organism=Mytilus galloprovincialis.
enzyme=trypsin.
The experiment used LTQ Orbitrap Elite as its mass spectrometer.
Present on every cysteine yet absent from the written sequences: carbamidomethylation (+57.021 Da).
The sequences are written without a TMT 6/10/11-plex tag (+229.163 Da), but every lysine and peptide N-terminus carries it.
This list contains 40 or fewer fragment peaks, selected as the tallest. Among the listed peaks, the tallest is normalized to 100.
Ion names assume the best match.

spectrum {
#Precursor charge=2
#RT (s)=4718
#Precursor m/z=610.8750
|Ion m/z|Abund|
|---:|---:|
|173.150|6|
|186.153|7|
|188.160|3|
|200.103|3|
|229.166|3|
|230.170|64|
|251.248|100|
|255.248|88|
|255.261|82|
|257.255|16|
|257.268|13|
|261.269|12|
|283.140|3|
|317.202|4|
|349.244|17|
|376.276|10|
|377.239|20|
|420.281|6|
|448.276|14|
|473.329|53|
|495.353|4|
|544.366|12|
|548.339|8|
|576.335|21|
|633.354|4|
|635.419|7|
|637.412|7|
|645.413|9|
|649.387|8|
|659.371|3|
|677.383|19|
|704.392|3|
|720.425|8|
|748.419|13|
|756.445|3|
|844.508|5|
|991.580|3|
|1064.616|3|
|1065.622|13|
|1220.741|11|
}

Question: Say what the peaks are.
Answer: {"230.170": "tag ion", "349.244": "a1", "376.276": "y1", "377.239": "b1", "420.281": "a2", "448.276": "b2", "473.329": "y2", "544.366": "y3", "548.339": "a3", "576.335": "b3", "645.413": "y4", "649.387": "a4", "659.371": "b4-18", "677.383": "b4", "720.425": "a5", "748.419": "b5", "756.445": "y5-17", "844.508": "y6", "1220.741": "p"}

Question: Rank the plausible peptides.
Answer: FAQTAPK
Confidence: 90%

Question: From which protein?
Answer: G8 domain-containing protein (MGAL_10B035197, A0A8B6DQH2), residues 150 to 156.

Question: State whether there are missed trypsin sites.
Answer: Zero.

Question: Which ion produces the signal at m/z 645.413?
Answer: Ion y4 is the peak at m/z 645.413: the last 4 residues (TAPK), charge 1+.

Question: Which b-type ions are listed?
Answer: b1, b2, b3, b4 and b5.